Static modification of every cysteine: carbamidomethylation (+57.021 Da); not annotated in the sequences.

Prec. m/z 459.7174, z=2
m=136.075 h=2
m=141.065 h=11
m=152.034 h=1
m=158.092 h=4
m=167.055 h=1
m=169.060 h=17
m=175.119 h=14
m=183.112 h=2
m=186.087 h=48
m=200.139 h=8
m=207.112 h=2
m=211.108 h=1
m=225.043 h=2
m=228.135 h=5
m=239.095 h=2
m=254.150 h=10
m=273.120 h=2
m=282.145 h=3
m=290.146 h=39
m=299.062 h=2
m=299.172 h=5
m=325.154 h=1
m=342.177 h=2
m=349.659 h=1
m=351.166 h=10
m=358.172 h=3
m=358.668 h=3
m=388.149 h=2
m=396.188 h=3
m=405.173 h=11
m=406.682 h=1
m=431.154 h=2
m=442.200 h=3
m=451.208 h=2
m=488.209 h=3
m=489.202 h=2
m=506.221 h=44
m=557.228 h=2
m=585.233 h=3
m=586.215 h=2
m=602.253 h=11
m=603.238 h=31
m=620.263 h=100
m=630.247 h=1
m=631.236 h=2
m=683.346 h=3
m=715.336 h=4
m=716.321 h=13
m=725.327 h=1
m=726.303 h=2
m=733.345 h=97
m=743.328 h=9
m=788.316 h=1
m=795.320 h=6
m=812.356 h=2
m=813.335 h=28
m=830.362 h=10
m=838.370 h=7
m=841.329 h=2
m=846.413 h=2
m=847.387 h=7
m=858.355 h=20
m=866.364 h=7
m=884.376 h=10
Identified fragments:
175.119 y1
290.146 y2
405.173 y3
506.221 y4
620.263 y5
733.345 y6
847.387 y7
186.087 b2
299.172 b3
273.120 y2-NH3
388.149 y3-NH3
488.209 y4-H2O
602.253 y5-H2O
603.238 y5-NH3
715.336 y6-H2O
716.321 y6-NH3
358.172 y6-H2O++
358.668 y6-NH3++
830.362 y7-NH3
169.060 b2-NH3
282.145 b3-NH3
396.188 b4-NH3
726.303 b7-H2O
158.092 a2
451.208 prec-NH3++
200.139 int. NL-CO
228.135 int. NL
342.177 int. NLN
First choice: ANLNTDDR, firm, 99%
Bond coverage: 7 of 7
From protein: Protein-L-isoaspartate(D-aspartate) O-methyltransferase (Pcmt, Q27869)
Protein's organism: Drosophila melanogaster
Precursor neutral mass: 917.420 Da
Order not fixed by the main ion series: none

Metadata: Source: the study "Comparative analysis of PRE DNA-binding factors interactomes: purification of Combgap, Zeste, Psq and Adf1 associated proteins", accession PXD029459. Species: Drosophila melanogaster. Conditions of this sample: strain: S2 cells; material: nuclear extract; extract: immunoprecipitation eluate. Peptides were produced with trypsin as the protease. Instrument of acquisition: Orbitrap Fusion Lumos.